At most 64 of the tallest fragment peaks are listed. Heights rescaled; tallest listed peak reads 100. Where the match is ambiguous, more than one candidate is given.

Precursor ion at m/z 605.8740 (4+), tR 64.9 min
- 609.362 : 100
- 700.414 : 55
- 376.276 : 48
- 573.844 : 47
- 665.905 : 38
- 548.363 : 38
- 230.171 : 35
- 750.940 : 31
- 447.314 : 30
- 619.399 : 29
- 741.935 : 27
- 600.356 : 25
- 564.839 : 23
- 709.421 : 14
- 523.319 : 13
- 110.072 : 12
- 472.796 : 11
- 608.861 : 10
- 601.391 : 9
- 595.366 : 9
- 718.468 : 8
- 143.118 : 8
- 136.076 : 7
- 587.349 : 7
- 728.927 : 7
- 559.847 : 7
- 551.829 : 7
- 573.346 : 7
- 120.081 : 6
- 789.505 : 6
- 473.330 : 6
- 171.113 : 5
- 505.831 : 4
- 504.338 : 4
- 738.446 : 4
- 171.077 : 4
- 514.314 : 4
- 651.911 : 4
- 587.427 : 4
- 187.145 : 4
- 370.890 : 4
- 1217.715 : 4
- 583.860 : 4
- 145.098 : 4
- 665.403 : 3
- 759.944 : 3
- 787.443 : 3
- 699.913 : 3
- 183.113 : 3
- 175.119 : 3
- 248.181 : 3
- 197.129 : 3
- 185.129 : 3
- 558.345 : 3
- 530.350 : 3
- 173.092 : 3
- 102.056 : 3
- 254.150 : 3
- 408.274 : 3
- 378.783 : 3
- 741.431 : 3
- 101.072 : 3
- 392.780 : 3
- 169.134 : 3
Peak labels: y1 at 376.276, y2 at 447.314, y3 at 548.363, y4 at 619.399, y5 at 718.468, y6 at 789.505, b1 at 587.427, b3(2+) at 408.274, b4(2+) at 472.796, b5(2+) at 523.319, b6(2+) at 573.844, b7 at 1217.715, b7(2+) at 609.362, b8(2+) at 665.905, b9(2+) at 709.421, b10(2+) at 759.944, y3-H2O at 530.350, y4-H2O at 601.391, b5-H2O(2+) at 514.314, b6-H2O(2+) at 564.839, b7-H2O(2+) at 600.356, b9-H2O(2+) at 700.414, b10-H2O(2+) at 750.940, int(AV-CO) at 143.118, int(TA-CO) at 145.098, int(AV) at 171.113, int(TA) at 173.092, int(AL) at 185.129, immonium E at 102.056, cleaved tag at 230.171
Best match: [TMT6plex]-K[TMT6plex]EVETTALSTIAVATAK[TMT6plex], probability 99%
Modified residues: a TMT 6/10/11-plex tag on the N-terminus, a TMT 6/10/11-plex tag on K1 and a TMT 6/10/11-plex tag on K17 | Theoretical neutral mass: 2419.4506 Da | Explained intensity: 77% | Cleavages seen: 15 of 16 | Source protein: Titin (Ttn, A2ASS6) | Location: 650-666 | Protein's organism: Mus musculus | Observed mass: 2419.467 Da | Stretches of unproven order: E2-V3

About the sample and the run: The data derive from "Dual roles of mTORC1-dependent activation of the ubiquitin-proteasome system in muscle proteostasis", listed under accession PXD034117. The sample was taken from Mus musculus. Sample details: material: skeletal muscle. The proteins had been digested by trypsin. The instrument in this experiment was Q Exactive HF.